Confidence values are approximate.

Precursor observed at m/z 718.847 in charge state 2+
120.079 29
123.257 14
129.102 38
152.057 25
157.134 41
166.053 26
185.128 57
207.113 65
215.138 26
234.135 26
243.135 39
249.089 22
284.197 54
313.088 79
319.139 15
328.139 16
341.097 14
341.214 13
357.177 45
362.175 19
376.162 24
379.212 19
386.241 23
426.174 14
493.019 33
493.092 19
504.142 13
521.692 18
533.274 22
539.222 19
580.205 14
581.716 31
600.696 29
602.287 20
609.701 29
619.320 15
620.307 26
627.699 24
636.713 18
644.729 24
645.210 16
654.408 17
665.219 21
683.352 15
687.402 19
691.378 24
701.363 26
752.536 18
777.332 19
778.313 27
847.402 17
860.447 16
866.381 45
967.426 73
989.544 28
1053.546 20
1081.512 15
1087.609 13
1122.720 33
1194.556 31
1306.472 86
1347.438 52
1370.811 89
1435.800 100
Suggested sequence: IENLTAQQYGHY (prob. 0.99)
Modifications: none | Theoretical neutral mass: 1435.6732 Da | Share of listed intensity explained: 18% | Backbone bonds with an ion: 7 of 11 | Species: Homo sapiens | Stretches of unproven order: I1-E2, A6-Q8, H11-Y12
Labelled peaks:
967.43 y8
866.38 y7
357.18 b3
243.14 b2
1194.56 y10
778.31 y6-NH3
215.14 a2
376.16 y3
539.22 y4
319.14 y2

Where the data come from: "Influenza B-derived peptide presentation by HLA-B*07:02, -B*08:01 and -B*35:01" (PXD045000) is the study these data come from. Species of origin: Homo sapiens. Note that the peptides were measured with no protease digestion. What were the spectra measured on? Q Exactive.